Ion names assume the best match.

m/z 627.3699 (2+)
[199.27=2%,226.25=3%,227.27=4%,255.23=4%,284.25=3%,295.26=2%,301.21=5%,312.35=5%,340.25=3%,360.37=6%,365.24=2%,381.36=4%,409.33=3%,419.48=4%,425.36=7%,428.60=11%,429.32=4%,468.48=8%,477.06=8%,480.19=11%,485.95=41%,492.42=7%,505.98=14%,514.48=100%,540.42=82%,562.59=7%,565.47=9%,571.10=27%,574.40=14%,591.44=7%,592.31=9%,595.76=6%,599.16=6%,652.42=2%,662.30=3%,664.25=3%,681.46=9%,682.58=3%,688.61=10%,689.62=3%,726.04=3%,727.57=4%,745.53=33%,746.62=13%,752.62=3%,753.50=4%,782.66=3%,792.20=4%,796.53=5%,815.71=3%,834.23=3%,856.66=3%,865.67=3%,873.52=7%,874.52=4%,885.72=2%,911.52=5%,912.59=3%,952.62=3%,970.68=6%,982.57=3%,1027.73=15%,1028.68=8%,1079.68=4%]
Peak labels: 360.37 (y2) | 574.40 (y4) | 688.61 (y5) | 745.53 (y6) | 873.52 (y7) | 970.68 (y8) | 485.95 (y8^2+) | 1027.73 (y9) | 514.48 (y9^2+) | 571.10 (y10^2+) | 227.27 (b2) | 284.25 (b3) | 381.36 (b4) | 1079.68 (b10) | 540.42 (b10^2+) | 727.57 (y6-H2O) | 856.66 (y7-NH3) | 428.60 (y7-H2O^2+) | 952.62 (y8-H2O) | 477.06 (y8-H2O^2+) | 492.42 (b5-NH3) | 199.27 (a2) | 753.50 (a8) | 689.62 (y5 iso1) | 746.62 (y6 iso1) | 874.52 (y7 iso1) | 1028.68 (y9 iso1)
Proposed sequence: ILGPQGNTIK[Carbamidomethyl]R (highly likely, 90%)
Calculated monoisotopic mass: 1252.7252 Da; Precursor mass error: +0.1 ppm; Intensity explained: 71%; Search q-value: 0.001; Residues the ladder does not order: T8-I9

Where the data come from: Organism: Homo sapiens. BioID proximity biotinylation was used to map the in-cell neighbours of the invadopodia protein Tks5 in MDA-MB-231 breast cancer cells seeded on gelatin. Biotinylated proteins captured from cells expressing full-length Tks5-BirA*, PX-domain-deleted Tks5-BirA* (short form, not localized to invadopodia) or BirA* alone were compared by label-free quantification, with biological duplicates each injected three times. The peptides result from digestion with trypsin. Note that the instrument was LTQ Orbitrap Velos. Fragment masses are of low resolution, good to about 0.5 m/z.